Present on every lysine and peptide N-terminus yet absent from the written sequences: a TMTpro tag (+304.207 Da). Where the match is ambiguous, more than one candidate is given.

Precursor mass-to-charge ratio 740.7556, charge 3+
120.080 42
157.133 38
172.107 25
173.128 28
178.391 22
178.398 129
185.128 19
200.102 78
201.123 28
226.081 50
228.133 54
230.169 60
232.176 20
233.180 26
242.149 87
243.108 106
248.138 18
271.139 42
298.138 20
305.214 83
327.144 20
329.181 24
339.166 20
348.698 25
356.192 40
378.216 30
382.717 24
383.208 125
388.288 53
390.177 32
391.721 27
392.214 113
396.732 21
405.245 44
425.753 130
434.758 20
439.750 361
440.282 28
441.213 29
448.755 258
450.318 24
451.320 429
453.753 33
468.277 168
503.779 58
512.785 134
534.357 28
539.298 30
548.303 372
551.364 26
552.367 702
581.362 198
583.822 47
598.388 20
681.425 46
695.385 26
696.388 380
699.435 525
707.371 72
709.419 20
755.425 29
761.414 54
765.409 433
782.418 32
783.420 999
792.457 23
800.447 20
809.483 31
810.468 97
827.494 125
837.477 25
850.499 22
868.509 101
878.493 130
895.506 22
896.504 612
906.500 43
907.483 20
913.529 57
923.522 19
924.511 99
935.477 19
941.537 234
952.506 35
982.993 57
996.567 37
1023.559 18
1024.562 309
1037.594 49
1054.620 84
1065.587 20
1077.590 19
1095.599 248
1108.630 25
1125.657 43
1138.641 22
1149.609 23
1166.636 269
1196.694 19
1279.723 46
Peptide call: YIDSLQAALNQFTK
Confidence: 99%
Modified residues: only the fixed ones
Formula: C89[13C]14H164N20[15N]4O29
Monoisotopic mass: 2219.2447 Da
Precursor error: +0.1 ppm
Matched intensity: 72%
Bond coverage: 13 of 13
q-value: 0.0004
From protein: RNA end formation protein 2 (REF2, P42073)
Protein's organism: Saccharomyces cerevisiae
Measured neutral mass: 2219.245 Da
Order not fixed by the main ion series: none
Peaks accounted for: y1+ = 451.32, y2+ = 552.37, y3+ = 699.44, y4+ = 827.49, y5+ = 941.54, y6+ = 1054.62, y7+ = 1125.66, y8+ = 1196.69, b1+ = 468.28, b2+ = 581.36, b3+ = 696.39, b4+ = 783.42, b5+ = 896.50, b6+ = 1024.56, b7+ = 1095.60, b8+ = 1166.64, b9+ = 1279.72, y2-H2O+ = 534.36, y3-H2O+ = 681.43, y4-H2O+ = 809.48, y4-NH3+ = 810.47, y4-H2O++ = 405.25, y5-H2O+ = 923.52, y5-NH3+ = 924.51, y6-NH3+ = 1037.59, y7-NH3+ = 1108.63, b4-H2O+ = 765.41, b5-H2O+ = 878.49, b7-H2O+ = 1077.59, b8-NH3+ = 1149.61, a1+ = 440.28, a4+ = 755.43, a5+ = 868.51, a6+ = 996.57, a8+ = 1138.64, internal AL-CO = 157.13, internal QA-CO = 172.11, internal SL-CO = 173.13, internal AL = 185.13, internal QA = 200.10, internal SL = 201.12, internal LN = 228.13, internal LQ = 242.15, internal NQ = 243.11, internal QAA = 271.14, internal SLQ = 329.18, internal LNQ = 356.19, internal NQF = 390.18, imm. F = 120.08, tag ion = 305.21

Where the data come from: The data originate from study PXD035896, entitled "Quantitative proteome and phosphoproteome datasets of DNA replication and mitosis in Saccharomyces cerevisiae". Sample: Saccharomyces cerevisiae. Recorded for this sample: strain: W303; material: cells; genotype: wild type; medium: YEPD (yeast extract, peptone, glucose); method: TMT isobaric labelling. The proteins underwent trypsin digestion. Fragmentation was done with HCD.